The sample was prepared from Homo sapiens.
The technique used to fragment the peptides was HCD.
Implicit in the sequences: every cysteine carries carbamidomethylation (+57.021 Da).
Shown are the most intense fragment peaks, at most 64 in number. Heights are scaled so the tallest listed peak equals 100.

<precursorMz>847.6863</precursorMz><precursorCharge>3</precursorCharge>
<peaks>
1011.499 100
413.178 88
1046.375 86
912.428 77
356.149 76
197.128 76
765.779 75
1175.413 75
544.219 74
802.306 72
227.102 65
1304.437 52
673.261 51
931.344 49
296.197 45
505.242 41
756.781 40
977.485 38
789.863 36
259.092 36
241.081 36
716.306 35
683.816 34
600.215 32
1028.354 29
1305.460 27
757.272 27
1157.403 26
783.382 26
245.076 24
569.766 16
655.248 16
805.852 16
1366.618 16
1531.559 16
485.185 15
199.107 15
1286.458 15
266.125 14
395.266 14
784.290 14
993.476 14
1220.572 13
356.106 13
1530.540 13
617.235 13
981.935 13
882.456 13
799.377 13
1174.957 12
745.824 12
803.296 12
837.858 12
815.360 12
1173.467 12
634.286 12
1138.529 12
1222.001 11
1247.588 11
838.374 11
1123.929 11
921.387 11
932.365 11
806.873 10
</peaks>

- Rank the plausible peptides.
    VPVVKEDDEPEEEDEEEMGHAE [0.99]

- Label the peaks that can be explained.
  b2 (197.128); internal EP-CO (199.107); internal EP (227.102); internal EE-H2O (241.081); internal ED (245.076); internal EE (259.092); internal GHA (266.125); b3 (296.197); b4 (395.266); y4 (413.178); internal EPEE (485.185); y5 (544.219); internal PEEED (600.215); y6-H2O (655.248); y6 (673.261); b12++ (683.816); y13-H2O++ (756.781); y13++ (765.779); y7-H2O (784.290); y7 (802.306); b14++ (805.852); b8 (882.456); y8 (931.344); b9-H2O (993.476); b9 (1011.499); y9-H2O (1028.354); y9 (1046.375); y10-H2O (1157.403); y10 (1175.413); b11-NH3 (1220.572); y11-H2O (1286.458); y13 (1530.540)